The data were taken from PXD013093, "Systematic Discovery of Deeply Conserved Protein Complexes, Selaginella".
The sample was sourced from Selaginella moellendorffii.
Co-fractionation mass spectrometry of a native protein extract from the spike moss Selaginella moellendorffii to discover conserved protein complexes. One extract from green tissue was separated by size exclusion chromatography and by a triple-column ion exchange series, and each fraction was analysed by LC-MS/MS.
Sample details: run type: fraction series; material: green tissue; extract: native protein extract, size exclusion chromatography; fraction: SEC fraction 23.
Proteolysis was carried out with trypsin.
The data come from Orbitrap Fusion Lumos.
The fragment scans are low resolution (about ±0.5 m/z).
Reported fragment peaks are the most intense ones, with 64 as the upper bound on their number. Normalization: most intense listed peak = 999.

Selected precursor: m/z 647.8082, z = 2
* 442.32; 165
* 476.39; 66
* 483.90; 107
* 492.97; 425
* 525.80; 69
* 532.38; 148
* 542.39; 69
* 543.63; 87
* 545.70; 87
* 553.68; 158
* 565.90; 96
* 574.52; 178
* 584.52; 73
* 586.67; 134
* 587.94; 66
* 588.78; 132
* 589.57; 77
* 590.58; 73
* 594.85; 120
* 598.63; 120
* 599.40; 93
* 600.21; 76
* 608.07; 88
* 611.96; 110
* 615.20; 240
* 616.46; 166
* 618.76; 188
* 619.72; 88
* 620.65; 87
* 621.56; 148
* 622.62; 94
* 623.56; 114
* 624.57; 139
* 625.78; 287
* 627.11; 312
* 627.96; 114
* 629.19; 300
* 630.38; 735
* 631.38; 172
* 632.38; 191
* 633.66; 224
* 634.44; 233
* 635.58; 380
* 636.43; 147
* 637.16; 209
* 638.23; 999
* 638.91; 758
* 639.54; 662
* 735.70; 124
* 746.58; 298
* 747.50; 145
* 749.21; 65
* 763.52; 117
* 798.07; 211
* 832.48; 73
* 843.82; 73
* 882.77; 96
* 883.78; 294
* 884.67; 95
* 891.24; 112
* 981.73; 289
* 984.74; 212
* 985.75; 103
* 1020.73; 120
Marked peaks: y9++ = 492.97, y5 = 532.38, p-H2O++ = 638.91, y7 = 746.58, y7 isotope = 747.50, b6 = 763.52, y8 = 883.78, y8 isotope = 884.67, y9 = 984.74, y9 isotope = 985.75, b8 = 1020.73
Top candidate: FYTHVDQEGAK
Certainty: secure, 98%
Modifications: none
Elemental formula: C58H83N15O19
Theoretical neutral mass: 1293.5990 Da
Matched intensity: 22%
Cleavages seen: 5 of 10
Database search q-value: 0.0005
Source protein: C2 domain-containing protein (SELMODRAFT_443351, D8S0M5)
Organism: Selaginella moellendorffii
Observed mass: 1293.602 Da
Stretches of unproven order: F1-Y2, V5-D6, Q7-E8, G9-K11